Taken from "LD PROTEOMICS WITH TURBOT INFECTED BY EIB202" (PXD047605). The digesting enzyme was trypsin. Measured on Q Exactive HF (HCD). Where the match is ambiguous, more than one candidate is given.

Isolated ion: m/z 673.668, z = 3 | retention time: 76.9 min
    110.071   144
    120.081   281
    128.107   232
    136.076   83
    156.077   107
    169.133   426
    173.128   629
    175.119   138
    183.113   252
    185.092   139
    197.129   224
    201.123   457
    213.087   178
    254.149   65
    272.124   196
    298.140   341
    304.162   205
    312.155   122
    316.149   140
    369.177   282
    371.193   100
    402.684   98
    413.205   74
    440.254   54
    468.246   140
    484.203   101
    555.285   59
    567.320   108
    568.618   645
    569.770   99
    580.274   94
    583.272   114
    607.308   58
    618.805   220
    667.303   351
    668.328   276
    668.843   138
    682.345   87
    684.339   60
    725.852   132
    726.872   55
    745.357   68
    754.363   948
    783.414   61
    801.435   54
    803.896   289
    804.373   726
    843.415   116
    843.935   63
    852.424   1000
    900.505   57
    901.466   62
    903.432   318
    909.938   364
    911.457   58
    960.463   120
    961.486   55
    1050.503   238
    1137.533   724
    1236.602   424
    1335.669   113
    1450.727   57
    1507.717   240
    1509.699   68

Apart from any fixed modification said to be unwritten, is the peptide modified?
Nope.

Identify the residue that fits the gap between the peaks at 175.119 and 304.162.
Observed difference: 129.043. Matching residue: glutamate (E). Residue mass: 129.043.

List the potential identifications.
VTDPVGDVVSFVHSFEER [near certain, 99%]

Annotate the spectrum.
ion	m/z
y15^2	852.424
y13^2	754.363
y9	1137.533
y15^3	568.618
a2	173.128
b2	201.123
int PV-CO	169.133
y10	1236.602
y16^2	909.938
y5	667.303
b3-H2O	298.140
y7	903.432
y14^2	803.896
int DPVG	369.177
imm(F)	120.081
b2-H2O	183.113
y13	1507.717
y8	1050.503
int PV	197.129
y10^2	618.805
y2	304.162
int VGD	272.124
int DP	213.087
imm(H)	110.071
int PVGDV	468.246
b3	316.149
int DP-CO	185.092
y1	175.119
y12^2	725.852
int DPV	312.155
y17^2	960.463
y15-H2O^2	843.415
y11	1335.669
int VGDV	371.193
y6^2	402.684
y4	580.274
b4	413.205
y13-H2O^2	745.357
int PVG	254.149